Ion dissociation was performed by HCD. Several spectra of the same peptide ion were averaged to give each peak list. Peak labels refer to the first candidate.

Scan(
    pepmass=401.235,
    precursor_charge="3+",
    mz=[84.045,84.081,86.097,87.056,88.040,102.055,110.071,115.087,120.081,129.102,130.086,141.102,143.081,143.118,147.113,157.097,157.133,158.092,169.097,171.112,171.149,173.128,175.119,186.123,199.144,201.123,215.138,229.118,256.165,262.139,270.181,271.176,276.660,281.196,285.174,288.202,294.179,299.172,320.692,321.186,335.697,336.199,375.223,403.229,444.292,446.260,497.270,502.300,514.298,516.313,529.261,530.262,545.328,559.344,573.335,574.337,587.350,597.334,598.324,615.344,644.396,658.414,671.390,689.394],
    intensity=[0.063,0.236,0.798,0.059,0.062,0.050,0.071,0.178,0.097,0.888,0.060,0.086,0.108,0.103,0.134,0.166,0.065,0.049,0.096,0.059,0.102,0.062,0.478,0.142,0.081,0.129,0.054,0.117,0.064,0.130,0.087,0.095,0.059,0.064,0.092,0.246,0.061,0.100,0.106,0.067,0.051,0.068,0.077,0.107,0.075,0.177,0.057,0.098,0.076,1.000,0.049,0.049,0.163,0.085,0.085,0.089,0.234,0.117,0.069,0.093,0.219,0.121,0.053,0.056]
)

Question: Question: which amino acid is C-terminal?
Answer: Arginine [R].

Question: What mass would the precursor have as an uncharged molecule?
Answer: Multiplying (m/z − 1.00728) by 3 gives a neutral mass of 1200.683 Da.

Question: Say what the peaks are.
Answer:
| m/z | ion |
|---|---|
| 84.081 | immonium K-NH3 |
| 86.097 | immonium L/I |
| 87.056 | immonium N |
| 88.040 | immonium D |
| 141.102 | b3-H2O^2 |
| 158.092 | y1-NH3 |
| 169.097 | b2-NH3 |
| 175.119 | y1 |
| 186.123 | b2 |
| 201.123 | int DL-CO |
| 215.138 | int LT |
| 229.118 | int DL |
| 271.176 | y2-NH3 |
| 281.196 | b3-H2O |
| 285.174 | y5-H2O^2 |
| 288.202 | y2 |
| 294.179 | y5^2 |
| 299.172 | b6-H2O^2 |
| 335.697 | y6-H2O^2 |
| 497.270 | b5-NH3 |
| 514.298 | b5 |
| 516.313 | y4 |
| 587.350 | y5 |
| 597.334 | b6-H2O |
| 598.324 | b6-NH3 |
| 615.344 | b6 |

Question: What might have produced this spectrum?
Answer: GKLTNTADLIR - 0.99

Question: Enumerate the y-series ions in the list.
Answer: y1, y2, y4 and y5.

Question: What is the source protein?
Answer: Ribonucleoside-diphosphate reductase 2 subunit beta (nrdF, P37146), residues 176 to 186.

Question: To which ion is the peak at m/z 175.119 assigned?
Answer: Ion: y1. m/z: 175.119. Corresponds to the last residue (R), charge 1+.